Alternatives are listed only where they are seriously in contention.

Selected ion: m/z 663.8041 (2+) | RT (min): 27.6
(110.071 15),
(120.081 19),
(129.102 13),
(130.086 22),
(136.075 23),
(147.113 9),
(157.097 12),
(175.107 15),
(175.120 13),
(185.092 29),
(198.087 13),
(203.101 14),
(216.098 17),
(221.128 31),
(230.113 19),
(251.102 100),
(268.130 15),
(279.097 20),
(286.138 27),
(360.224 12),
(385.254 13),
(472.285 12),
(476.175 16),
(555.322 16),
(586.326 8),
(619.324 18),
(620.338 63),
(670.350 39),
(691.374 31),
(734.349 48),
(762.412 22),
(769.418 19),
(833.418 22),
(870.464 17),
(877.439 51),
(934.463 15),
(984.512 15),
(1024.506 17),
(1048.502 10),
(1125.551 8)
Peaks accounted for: 136.08 [Imm-Y], 175.12 [y1], 251.10 [a2], 279.10 [b2], 385.25 [y3], 472.29 [y4], 476.18 [b4-H2O], 555.32 [y5-CH4SO], 619.32 [y5], 670.35 [y6-CH4SO], 734.35 [y6], 769.42 [y7-CH4SO], 833.42 [y7], 870.46 [y8-CH4SO], 934.46 [y8], 984.51 [y9-CH4SO], 1048.50 [y9]
Possible sequences:
* DYNTVDM[+15.9949]SPLR - 0.99
Mods: oxidation on M7
Monoisotopic mass: 1325.5922 Da
Intensity explained: 46%
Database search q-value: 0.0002
Observed mass: 1325.594 Da
Stretches of unproven order: D1-Y2, P9-L10

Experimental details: The protease here was trypsin. Run on Q Exactive, fragmented with HCD.